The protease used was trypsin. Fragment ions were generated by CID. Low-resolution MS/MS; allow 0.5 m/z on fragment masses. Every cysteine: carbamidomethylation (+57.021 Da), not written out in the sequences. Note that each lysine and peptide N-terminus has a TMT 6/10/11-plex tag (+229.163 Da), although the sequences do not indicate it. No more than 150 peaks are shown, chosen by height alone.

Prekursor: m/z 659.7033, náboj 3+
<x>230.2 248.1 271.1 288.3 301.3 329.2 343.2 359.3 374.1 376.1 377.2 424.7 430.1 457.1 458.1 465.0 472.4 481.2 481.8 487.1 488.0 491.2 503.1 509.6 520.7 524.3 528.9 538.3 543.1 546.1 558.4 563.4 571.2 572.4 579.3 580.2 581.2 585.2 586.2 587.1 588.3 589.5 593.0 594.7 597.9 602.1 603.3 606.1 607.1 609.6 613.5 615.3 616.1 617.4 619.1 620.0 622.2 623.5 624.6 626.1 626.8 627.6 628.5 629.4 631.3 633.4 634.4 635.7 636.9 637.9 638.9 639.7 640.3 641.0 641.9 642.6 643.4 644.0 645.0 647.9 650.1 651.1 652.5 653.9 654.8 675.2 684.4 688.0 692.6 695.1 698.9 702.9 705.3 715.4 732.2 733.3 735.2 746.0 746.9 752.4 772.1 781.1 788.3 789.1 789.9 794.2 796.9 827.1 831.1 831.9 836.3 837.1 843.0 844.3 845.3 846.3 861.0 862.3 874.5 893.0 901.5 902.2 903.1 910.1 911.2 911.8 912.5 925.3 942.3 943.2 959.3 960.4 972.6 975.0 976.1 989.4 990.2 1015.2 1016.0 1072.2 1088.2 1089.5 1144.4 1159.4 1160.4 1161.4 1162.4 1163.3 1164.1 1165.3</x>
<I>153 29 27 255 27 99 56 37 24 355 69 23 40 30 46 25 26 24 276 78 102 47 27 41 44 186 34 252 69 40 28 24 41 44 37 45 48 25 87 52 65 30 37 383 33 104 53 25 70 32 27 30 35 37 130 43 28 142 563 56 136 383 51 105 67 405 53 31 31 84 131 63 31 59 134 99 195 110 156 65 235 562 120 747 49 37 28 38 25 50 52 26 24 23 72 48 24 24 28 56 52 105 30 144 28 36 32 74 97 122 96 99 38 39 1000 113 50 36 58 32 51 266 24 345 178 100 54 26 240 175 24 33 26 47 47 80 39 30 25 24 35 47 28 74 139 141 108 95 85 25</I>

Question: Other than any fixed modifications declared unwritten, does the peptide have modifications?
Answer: No, none.

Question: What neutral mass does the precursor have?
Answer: Multiplying (m/z − 1.00728) by 3 gives a neutral mass of 1976.088 Da.

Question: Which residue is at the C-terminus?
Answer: It is arginine (R).

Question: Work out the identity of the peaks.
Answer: 481.8: b4(2+) | 538.3: b5(2+) | 594.7: b6(2+) | 653.9: prec-H2O(3+) | 675.2: y6 | 781.1: b10(2+) | 789.1: y7 | 789.9: y7 M+1 | 836.3: b11-H2O(2+) | 845.3: b11(2+) | 902.2: y8 | 903.1: y8 M+1

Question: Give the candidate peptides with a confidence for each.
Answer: KCTNILNSNGELR (99%)

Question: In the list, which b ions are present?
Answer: b4, b5, b6, b10 and b11.

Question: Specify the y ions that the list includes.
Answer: y6, y7 and y8.

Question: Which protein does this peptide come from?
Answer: Calcium-transporting ATPase (Atp2b3, Q0VF55), residues 608 to 620.

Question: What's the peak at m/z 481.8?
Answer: Identity of m/z 481.8: b4(2+) - the first 4 residues (KCTN), charge 2+.